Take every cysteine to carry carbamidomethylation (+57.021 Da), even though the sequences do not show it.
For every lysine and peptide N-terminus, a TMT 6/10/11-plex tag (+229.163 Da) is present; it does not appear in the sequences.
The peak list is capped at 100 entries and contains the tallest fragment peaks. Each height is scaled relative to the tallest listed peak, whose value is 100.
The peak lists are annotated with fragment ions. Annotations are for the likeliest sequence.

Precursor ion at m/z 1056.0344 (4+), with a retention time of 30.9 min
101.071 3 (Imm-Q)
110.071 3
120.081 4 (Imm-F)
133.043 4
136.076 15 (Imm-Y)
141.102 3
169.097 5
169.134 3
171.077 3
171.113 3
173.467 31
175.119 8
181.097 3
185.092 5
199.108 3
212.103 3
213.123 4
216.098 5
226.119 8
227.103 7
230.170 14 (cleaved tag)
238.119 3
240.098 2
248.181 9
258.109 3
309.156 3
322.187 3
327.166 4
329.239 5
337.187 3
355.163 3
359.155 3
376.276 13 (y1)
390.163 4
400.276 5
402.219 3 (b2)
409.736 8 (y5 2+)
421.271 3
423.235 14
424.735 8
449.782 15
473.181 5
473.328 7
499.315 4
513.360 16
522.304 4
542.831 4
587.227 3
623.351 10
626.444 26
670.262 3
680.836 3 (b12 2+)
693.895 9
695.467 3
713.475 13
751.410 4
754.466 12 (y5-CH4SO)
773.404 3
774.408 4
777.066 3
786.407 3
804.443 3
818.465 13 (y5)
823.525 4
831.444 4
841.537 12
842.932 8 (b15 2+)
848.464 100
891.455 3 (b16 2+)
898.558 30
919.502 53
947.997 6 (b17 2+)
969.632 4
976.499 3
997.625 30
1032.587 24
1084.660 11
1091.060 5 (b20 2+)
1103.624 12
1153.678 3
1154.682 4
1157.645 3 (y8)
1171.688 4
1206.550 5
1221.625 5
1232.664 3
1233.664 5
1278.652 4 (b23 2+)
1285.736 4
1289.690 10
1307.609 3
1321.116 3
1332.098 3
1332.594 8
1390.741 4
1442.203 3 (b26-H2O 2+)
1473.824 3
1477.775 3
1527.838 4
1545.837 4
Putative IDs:
- GDGTGEGSSINRPINPITGQFLDEESYPEIPPM(ox)TK - fairly high, 90%
Mods: oxidation on M33; Formula: C178[13C]8H292N44[15N]2O63S; Share of listed intensity explained: 15%; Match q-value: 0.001; Taxon: Chaetomium thermophilum

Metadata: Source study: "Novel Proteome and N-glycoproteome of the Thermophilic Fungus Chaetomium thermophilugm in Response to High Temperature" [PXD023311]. Organism: Thermochaetoides thermophila. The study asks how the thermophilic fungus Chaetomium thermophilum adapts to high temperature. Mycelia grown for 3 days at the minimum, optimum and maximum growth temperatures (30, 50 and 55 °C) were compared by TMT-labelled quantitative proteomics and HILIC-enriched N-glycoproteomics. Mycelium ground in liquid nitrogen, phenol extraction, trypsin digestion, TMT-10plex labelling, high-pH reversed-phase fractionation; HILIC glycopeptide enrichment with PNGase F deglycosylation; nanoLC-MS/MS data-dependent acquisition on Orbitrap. The sample: strain: CGMCC 3.17990; material: mycelium; medium: CCM medium; time: 3 days growth; temperature: 30, 50 and 55 °C mixed in one TMT set; fraction: 1. Digestion of the proteins employed trypsin. The measurements used Q Exactive Plus as the mass spectrometer and HCD for fragmentation.